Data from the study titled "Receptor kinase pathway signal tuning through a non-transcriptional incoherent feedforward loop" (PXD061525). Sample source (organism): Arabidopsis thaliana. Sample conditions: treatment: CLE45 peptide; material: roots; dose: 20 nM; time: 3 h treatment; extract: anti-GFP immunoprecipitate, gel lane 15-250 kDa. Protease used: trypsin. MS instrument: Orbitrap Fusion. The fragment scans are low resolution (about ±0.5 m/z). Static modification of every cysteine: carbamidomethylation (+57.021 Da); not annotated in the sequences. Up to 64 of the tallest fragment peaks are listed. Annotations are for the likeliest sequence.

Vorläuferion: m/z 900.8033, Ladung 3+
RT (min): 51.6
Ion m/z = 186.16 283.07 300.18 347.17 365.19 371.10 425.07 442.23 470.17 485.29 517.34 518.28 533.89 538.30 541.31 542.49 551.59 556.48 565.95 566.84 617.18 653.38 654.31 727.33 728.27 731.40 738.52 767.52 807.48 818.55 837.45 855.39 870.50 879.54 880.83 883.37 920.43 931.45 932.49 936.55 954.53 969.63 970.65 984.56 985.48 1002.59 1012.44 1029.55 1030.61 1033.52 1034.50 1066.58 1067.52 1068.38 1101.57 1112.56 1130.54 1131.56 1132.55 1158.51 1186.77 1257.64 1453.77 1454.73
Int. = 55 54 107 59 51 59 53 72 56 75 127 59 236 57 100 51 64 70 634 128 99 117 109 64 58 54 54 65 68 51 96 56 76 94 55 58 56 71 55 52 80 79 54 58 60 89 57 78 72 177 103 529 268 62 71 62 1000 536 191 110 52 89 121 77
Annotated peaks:
y3 +AM(ox)K	365.19
y7	807.48
y8 +E	936.55
y9 +P	1033.52
y9^2	517.34
y10 +P	1130.54
y10^2	565.95
y19^2	985.48
b6	617.18
b7 +N	731.40
b8 +S	818.55
b9 +L	931.45
b11 +VA	1101.57
y3-H2O	347.17
b10-H2O	1012.44
a10	1002.59
b15-H2O or y13-H2O	1453.77
y9 isotope	1034.50
y10 isotope	1131.56
Hits:
1) FAGELVNSLVAAGQNVPPELTDLAM(ox)K: 90%
Modified residues: oxidation on M25
Formula: C119H194N30O39S
Mass error: +1.5 ppm
Share of listed intensity explained: 45%
Backbone bonds with an ion: 10 of 25
Neutral mass: 2699.388 Da
Residues the ladder does not order: F1-V6, V10-A11, A12-V16, L20-L23, A24-K26